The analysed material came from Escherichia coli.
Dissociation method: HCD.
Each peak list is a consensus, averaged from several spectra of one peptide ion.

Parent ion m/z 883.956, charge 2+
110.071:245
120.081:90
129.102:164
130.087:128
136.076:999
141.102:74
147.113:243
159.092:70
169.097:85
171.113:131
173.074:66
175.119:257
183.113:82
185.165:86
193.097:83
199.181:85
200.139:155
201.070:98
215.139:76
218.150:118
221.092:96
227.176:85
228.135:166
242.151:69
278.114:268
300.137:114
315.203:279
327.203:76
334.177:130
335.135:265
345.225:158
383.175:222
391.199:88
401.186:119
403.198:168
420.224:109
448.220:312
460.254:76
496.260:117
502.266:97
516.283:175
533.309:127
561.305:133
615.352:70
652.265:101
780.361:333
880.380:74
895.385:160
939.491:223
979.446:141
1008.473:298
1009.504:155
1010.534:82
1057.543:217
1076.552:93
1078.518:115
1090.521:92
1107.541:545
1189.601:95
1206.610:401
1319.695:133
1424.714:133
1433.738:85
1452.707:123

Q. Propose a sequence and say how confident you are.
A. LGYNLVVLDSQNNPAK plus a sodium ion in place of a proton (+21.982 Da), site not determined (high, 99%)

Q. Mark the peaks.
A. 136.076 imm(Y); 1107.541 y10; 1206.610 y11; 448.220 b4; 1008.473 y9; 315.203 y3; 278.114 internal-YN; 335.135 internal-GYN; 147.113 y1; 228.135 internal-NL; 129.102 y1-18; 895.385 y8; 200.139 y2-18; 561.305 b5; 1424.714 a13; 1319.695 y12; 171.113 b2; 334.177 b3; 130.087 y1-17; 533.309 a5; 1452.707 b13; 218.150 y2; 420.224 a4; 221.092 internal-GY; 1090.521 y10-17; 391.199 internal-YNL; 1433.738 y13; 169.097 internal-PA; 193.097 internal-GY-28; 327.203 internal-NLV; 141.102 internal-PA-28

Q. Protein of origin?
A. Ribose import binding protein RbsB (rbsB, P02925), residues 55 to 70.